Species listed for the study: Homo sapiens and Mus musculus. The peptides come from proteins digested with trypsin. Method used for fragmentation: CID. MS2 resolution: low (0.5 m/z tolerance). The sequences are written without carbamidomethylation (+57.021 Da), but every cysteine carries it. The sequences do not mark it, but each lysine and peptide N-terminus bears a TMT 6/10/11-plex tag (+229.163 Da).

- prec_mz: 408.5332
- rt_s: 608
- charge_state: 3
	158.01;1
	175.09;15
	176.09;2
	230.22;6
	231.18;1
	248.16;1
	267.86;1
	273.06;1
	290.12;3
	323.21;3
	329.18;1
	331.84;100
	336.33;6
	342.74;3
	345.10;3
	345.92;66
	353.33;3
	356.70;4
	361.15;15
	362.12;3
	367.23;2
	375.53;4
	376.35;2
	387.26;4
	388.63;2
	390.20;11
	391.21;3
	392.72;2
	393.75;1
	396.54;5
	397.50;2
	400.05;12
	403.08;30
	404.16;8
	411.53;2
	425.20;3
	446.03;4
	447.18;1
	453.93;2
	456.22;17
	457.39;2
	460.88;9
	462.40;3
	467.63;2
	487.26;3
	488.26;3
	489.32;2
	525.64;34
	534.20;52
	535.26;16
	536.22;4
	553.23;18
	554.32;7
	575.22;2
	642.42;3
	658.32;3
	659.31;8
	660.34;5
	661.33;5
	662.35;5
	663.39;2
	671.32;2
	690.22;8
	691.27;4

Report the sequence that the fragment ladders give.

At charge 3+, a precursor m/z of 408.5332 gives a neutral mass of 1222.578 Da.

y series, read from the C-terminus, starting from water plus a proton (19.018):
y1 175.09: +156.07 = R
y2 290.12: +115.03 = D
y4 534.20: +244.08 = tentatively D + E, or F + P, or L/I + M, or M(+15.99) + P, order unknown
y5 671.32: +137.12 = H
Intact peptide (MH+) less the final y ion: 552.27 = tentatively C(+57.02) + Y, or H + W, after taking off the terminal +229.16, order unknown

b series | from N-terminus | start H+ (1.007):
b1 390.20: +389.19 = C(+57.02) with the terminal +229.16
b2 553.23: +163.03 = Y
b3 690.22: +136.99 = H

These steps get as far as CYH{244.08}DR, leaving the gaps open.

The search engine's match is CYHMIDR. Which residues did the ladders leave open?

244.08 Da is MI, whose residues add up to 244.125.
Calculated mass 1222.579 Da; observed 1222.578 Da.

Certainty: 98%
Ions assigned: y1 at 175.09 | y2 at 290.12 | b3^2 at 345.92 | b1 at 390.20 | b1+i at 391.21 | b6^2 at 525.64 | y4 at 534.20 | y4+i at 535.26 | b2 at 553.23 | b2+i at 554.32 | y5 at 671.32 | b3 at 690.22 | b3+i at 691.27